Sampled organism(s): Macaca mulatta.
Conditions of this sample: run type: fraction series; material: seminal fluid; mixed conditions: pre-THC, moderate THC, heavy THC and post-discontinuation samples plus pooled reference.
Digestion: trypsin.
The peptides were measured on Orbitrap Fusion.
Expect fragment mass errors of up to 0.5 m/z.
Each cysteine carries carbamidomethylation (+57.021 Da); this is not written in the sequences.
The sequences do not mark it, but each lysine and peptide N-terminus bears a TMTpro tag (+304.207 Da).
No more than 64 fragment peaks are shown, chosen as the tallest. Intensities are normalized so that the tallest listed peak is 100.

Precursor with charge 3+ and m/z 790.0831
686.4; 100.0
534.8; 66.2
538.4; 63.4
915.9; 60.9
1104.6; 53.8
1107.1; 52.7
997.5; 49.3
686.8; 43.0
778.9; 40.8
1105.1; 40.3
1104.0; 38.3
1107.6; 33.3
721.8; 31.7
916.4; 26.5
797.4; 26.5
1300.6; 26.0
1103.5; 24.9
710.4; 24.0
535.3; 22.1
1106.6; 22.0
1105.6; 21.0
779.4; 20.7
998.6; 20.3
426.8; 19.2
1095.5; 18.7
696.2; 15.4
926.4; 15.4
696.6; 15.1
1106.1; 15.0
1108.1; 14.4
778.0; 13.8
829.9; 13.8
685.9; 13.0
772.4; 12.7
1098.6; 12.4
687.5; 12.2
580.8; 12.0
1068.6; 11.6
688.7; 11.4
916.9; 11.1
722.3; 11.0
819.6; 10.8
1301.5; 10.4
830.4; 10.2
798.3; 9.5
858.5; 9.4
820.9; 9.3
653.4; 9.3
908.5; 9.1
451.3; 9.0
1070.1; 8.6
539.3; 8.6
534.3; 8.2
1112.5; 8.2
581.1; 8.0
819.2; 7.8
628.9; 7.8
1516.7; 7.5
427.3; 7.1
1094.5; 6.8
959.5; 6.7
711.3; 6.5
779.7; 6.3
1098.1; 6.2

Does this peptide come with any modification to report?
Negative.

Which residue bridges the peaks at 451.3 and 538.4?
Difference 87.1, in line with serine (S) (residue mass 87.0).

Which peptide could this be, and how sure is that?
KDTDSTDAESGDSK
Probability: 99%

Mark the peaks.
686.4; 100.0 b7^2
534.8; 66.2 b4^2
538.4; 63.4 y2
915.9; 60.9 b12^2
1104.6; 53.8 ?
1107.1; 52.7 ?
997.5; 49.3 y7
686.8; 43.0 ?
778.9; 40.8 ?
1105.1; 40.3 ?
1104.0; 38.3 ?
1107.6; 33.3 ?
721.8; 31.7 b8^2
916.4; 26.5 ?
797.4; 26.5 y5
1300.6; 26.0 y10
1103.5; 24.9 ?
710.4; 24.0 y4
535.3; 22.1 ?
1106.6; 22.0 ?
1105.6; 21.0 ?
779.4; 20.7 y5-H2O
998.6; 20.3 y7 isotope
426.8; 19.2 b2^2
1095.5; 18.7 y8-NH3
696.2; 15.4 ?
926.4; 15.4 y6
696.6; 15.1 ?
1106.1; 15.0 ?
1108.1; 14.4 ?
778.0; 13.8 ?
829.9; 13.8 b10^2
685.9; 13.0 ?
772.4; 12.7 ?
1098.6; 12.4 ?
687.5; 12.2 ?
580.8; 12.0 ?
1068.6; 11.6 b4
688.7; 11.4 ?
916.9; 11.1 ?
722.3; 11.0 ?
819.6; 10.8 ?
1301.5; 10.4 y10 isotope
830.4; 10.2 ?
798.3; 9.5 y5 isotope
858.5; 9.4 b11^2
820.9; 9.3 ?
653.4; 9.3 y3
908.5; 9.1 y6-H2O
451.3; 9.0 y1
1070.1; 8.6 ?
539.3; 8.6 y2 isotope
534.3; 8.2 ?
1112.5; 8.2 y8
581.1; 8.0 ?
819.2; 7.8 ?
628.9; 7.8 b6^2
1516.7; 7.5 y12
427.3; 7.1 ?
1094.5; 6.8 y8-H2O
959.5; 6.7 b13^2
711.3; 6.5 y4 isotope
779.7; 6.3 ?
1098.1; 6.2 ?

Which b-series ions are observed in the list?
b2, b4, b6, b7, b8, b10, b11, b12 and b13.